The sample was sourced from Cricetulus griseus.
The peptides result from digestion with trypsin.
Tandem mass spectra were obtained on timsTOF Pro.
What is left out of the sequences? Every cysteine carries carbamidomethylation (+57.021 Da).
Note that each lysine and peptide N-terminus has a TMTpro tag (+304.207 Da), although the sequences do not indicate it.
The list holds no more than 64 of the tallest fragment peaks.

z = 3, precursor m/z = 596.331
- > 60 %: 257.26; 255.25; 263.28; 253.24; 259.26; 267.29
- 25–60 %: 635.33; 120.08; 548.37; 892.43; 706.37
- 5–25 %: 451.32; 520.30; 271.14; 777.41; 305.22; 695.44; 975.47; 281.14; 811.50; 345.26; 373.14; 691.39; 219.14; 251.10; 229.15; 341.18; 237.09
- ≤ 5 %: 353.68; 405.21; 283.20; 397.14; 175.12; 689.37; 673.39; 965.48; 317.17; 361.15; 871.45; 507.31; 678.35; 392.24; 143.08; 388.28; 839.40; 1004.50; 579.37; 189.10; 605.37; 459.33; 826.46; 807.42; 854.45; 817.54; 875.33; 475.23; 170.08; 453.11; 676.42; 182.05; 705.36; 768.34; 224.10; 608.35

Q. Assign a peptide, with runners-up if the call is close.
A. SQDAADTVFPK
Confidence: almost certain

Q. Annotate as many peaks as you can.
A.
451.32 → y1
548.37 → y2
695.44 → y3
392.24 → b1
520.30 → b2
635.33 → b3
706.37 → b4
777.41 → b5
892.43 → b6
689.37 → y10-18^2+
975.47 → b7-18
373.14 → int. DAAD
120.08 → immonium F